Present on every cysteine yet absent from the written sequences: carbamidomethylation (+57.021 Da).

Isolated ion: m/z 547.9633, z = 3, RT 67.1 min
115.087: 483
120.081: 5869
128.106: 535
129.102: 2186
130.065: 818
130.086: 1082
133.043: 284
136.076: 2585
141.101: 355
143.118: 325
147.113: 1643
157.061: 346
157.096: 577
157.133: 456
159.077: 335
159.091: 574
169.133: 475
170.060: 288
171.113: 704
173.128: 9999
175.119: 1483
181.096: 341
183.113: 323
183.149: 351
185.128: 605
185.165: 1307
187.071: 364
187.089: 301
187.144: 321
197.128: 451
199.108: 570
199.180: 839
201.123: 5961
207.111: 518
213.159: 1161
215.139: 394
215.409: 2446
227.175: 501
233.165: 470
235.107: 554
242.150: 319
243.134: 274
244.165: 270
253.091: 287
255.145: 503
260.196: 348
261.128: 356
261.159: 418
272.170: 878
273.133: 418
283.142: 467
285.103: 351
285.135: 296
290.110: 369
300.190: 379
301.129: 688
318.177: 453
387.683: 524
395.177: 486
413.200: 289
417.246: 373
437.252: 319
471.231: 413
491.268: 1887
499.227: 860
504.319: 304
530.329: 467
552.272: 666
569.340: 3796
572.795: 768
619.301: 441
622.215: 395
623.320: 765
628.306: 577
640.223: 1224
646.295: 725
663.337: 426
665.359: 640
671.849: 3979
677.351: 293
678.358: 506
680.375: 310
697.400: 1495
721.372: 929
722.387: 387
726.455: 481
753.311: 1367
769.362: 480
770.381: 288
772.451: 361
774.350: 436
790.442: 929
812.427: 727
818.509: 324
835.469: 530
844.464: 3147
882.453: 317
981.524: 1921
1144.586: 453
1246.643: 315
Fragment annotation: {"120.081": "imm(F)", "136.076": "imm(Y)", "169.133": "int VP-CO", "171.113": "int PT-CO", "173.128": "a2", "175.119": "y1", "181.096": "int PT-H2O", "183.113": "b2-H2O", "185.165": "int IV-CO", "197.128": "int VP", "199.108": "int PT", "201.123": "b2", "213.159": "int IV", "255.145": "y2-NH3", "272.170": "y2", "273.133": "int YH-CO", "285.135": "int HF", "300.190": "b3", "301.129": "int YH", "491.268": "y8++", "499.227": "int PTYH", "569.340": "y5", "572.795": "y9++", "623.320": "y10++", "646.295": "int PTYHF", "663.337": "y11-NH3++", "671.849": "y11++", "677.351": "b12-NH3++", "680.375": "y6-NH3", "697.400": "y6", "721.372": "y12++", "774.350": "int PTYHFQ", "844.464": "y7", "981.524": "y8", "1144.586": "y9"}
ID: SIVPTYHFQPSLPR, confident, 99%
Modified residues: none
Calculated mass: 1640.8675 Da
Error: +0.4 ppm
Backbone bonds with an ion: 10 of 13
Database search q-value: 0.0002
Precursor neutral mass: 1640.868 Da
Residues the ladder does not order: S1-I2, P10-L12

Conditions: Protein cleavage by trypsin. These are HCD spectra acquired on Q Exactive HF-X.